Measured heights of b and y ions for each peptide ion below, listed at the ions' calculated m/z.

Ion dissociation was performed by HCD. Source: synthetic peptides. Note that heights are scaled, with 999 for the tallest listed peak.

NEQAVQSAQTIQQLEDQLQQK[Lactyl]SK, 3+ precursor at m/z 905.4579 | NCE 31
mz: 147.11 | y: 679 | annotation: y1
mz: 234.14 | y: 826 | annotation: y2
mz: 244.09 | y: 501 | annotation: b2
mz: 372.15 | y: 879 | annotation: b3
mz: 434.26 | y: 475 | annotation: y3
mz: 443.19 | y: 999 | annotation: b4
mz: 466.26 | y: 97 | annotation: y7(2+)
mz: 542.26 | y: 536 | annotation: b5
mz: 562.32 | y: 269 | annotation: y4
mz: 670.32 | y: 87 | annotation: b6
mz: 690.38 | y: 729 | annotation: y5
mz: 757.35 | y: 516 | annotation: b7
mz: 803.46 | y: 428 | annotation: y6
mz: 828.38 | y: 255 | annotation: b8
mz: 829.44 | y: 18 | annotation: y13(2+)
mz: 931.52 | y: 268 | annotation: y7
mz: 956.44 | y: 157 | annotation: b9
mz: 979.51 | y: 88 | annotation: y16(2+)
mz: 1046.55 | y: 364 | annotation: y8
mz: 1057.49 | y: 231 | annotation: b10
mz: 1170.57 | y: 50 | annotation: b11
mz: 1175.59 | y: 544 | annotation: y9
mz: 1236.14 | y: 56 | annotation: y21(2+)
mz: 1288.67 | y: 257 | annotation: y10
mz: 1416.73 | y: 84 | annotation: y11
mz: 1539.78 | y: 34 | annotation: b14
mz: 1544.79 | y: 92 | annotation: y12
mz: 1657.88 | y: 16 | annotation: y13
mz: 1758.92 | y: 38 | annotation: y14
mz: 1886.98 | y: 10 | annotation: y15

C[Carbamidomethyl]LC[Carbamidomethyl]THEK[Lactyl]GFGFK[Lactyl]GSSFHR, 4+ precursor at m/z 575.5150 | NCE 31
mz: 156.59 | y: 36 | annotation: y2(2+)
mz: 175.12 | y: 696 | annotation: y1
mz: 273.64 | y: 17 | annotation: y4(2+)
mz: 312.18 | y: 117 | annotation: y2
mz: 317.16 | y: 111 | annotation: y5(2+)
mz: 345.67 | y: 98 | annotation: y6(2+)
mz: 445.73 | y: 113 | annotation: y7(2+)
mz: 459.25 | y: 98 | annotation: y3
mz: 519.26 | y: 26 | annotation: y8(2+)
mz: 537.24 | y: 15 | annotation: b12(3+)
mz: 546.28 | y: 480 | annotation: y4
mz: 547.77 | y: 71 | annotation: y9(2+)
mz: 588.95 | y: 46 | annotation: y14(3+)
mz: 621.31 | y: 31 | annotation: y10(2+)
mz: 633.31 | y: 410 | annotation: y5
mz: 690.33 | y: 999 | annotation: y6
mz: 805.36 | y: 12 | annotation: b12(2+)
mz: 877.39 | y: 31 | annotation: b14(2+)
mz: 890.45 | y: 298 | annotation: y7
mz: 933.45 | y: 65 | annotation: y15(2+)
mz: 994.44 | y: 24 | annotation: b16(2+)
mz: 1094.54 | y: 6 | annotation: y9
mz: 1241.61 | y: 5 | annotation: y10
mz: 1262.53 | y: 14 | annotation: b10

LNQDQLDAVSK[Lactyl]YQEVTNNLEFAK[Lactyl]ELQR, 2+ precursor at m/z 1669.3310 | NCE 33
mz: 175.12 | y: 448 | annotation: y1
mz: 228.13 | y: 270 | annotation: b2
mz: 303.18 | y: 371 | annotation: y2
mz: 356.19 | y: 258 | annotation: b3
mz: 416.26 | y: 560 | annotation: y3
mz: 471.22 | y: 290 | annotation: b4
mz: 545.30 | y: 479 | annotation: y4
mz: 599.28 | y: 413 | annotation: b5
mz: 745.42 | y: 642 | annotation: y5
mz: 816.46 | y: 599 | annotation: y6
mz: 827.39 | y: 211 | annotation: b7
mz: 963.53 | y: 999 | annotation: y7
mz: 1092.57 | y: 577 | annotation: y8
mz: 1205.65 | y: 295 | annotation: y9
mz: 1319.70 | y: 244 | annotation: y10
mz: 1433.74 | y: 286 | annotation: y11
mz: 1534.79 | y: 660 | annotation: y12

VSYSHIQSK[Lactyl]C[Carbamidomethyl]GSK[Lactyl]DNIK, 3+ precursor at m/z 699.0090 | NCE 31
mz: 147.11 | y: 522 | annotation: y1
mz: 187.11 | y: 361 | annotation: b2
mz: 260.20 | y: 218 | annotation: y2
mz: 345.20 | y: 76 | annotation: y5(2+)
mz: 374.24 | y: 183 | annotation: y3
mz: 388.71 | y: 17 | annotation: y6(2+)
mz: 417.22 | y: 55 | annotation: y7(2+)
mz: 437.20 | y: 41 | annotation: b4
mz: 489.27 | y: 236 | annotation: y4
mz: 574.26 | y: 251 | annotation: b5
mz: 687.35 | y: 451 | annotation: b6
mz: 689.38 | y: 324 | annotation: y5
mz: 703.82 | y: 30 | annotation: b12(2+)
mz: 776.41 | y: 364 | annotation: y6
mz: 803.88 | y: 14 | annotation: b13(2+)
mz: 815.40 | y: 437 | annotation: b7
mz: 833.44 | y: 999 | annotation: y7
mz: 861.39 | y: 4 | annotation: b14(2+)
mz: 902.44 | y: 195 | annotation: b8
mz: 1102.55 | y: 88 | annotation: b9
mz: 1262.58 | y: 20 | annotation: b10
mz: 1319.60 | y: 43 | annotation: b11